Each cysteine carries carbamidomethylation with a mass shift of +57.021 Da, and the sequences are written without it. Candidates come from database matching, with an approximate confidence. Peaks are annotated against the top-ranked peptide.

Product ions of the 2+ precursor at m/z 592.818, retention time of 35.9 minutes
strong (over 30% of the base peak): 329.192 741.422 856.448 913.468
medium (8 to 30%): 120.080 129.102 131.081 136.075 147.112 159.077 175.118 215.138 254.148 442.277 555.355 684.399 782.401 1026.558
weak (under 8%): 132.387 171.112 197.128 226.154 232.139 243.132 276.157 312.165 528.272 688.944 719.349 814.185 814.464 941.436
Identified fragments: 175.118 y1, 232.139 y2, 329.192 y3, 442.277 y4, 555.355 y5, 684.399 y6, 741.422 y7, 913.468 y9, 1026.558 y10, 159.077 b2, 856.448 b9, 312.165 y3-NH3, 254.148 b3-H2O, 131.081 a2, 171.112 int LG, 197.128 int TL-H2O, 215.138 int TL, 243.132 int EL
Matches:
1. GTLGN(deam)GELLPGR [0.99]
Elemental formula: C50H85N15O18
Calculated monoisotopic mass: 1183.6197 Da
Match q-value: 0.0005
Observed mass: 1183.621 Da
Order not fixed by the main ion series: G1-T2, G4-N5

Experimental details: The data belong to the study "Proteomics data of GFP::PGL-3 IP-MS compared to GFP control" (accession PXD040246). Species of origin: Caenorhabditis elegans. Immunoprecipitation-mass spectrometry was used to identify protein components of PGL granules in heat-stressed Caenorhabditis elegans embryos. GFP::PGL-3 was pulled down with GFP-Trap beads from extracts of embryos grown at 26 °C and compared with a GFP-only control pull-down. Experimental condition: material: embryos; treatment: heat stress (26 °C); extract: GFP-Trap immunoprecipitation. The enzyme used for digestion was trypsin. Fragmentation by HCD; spectra measured on Orbitrap Exploris 480.